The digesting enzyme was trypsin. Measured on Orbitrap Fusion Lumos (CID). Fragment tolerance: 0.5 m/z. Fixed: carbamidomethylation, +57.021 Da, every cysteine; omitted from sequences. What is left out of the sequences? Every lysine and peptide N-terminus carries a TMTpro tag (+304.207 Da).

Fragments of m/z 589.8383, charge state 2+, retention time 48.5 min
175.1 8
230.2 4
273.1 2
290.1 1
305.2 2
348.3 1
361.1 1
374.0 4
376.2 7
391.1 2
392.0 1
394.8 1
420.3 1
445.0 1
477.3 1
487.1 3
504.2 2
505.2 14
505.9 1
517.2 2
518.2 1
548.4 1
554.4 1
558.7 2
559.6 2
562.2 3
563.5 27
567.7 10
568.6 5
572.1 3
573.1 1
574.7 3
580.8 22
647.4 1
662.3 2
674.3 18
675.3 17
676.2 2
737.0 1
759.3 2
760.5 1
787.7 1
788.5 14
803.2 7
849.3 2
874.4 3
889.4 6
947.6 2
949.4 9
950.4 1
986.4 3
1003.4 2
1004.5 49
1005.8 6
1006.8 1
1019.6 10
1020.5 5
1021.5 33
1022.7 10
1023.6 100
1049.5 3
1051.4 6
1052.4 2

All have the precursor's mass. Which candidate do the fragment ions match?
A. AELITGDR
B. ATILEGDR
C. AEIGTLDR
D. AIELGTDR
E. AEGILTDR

E, i.e. AEGILTDR. Compare the matched b and y ions: 8 for A, 7 for B, 10 for C, 8 for D and 13 for E.

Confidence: firm, 99%
Fragment assignments: y1 at 175.1, y3-NH3 at 374.0, b1 at 376.2, y4 at 504.2, b2 at 505.2, b3 at 562.2, p-H2O^2 at 580.8, y6 at 674.3, b5 at 788.5, y7 at 803.2, b6 at 889.4, b7-H2O at 986.4, b7 at 1004.5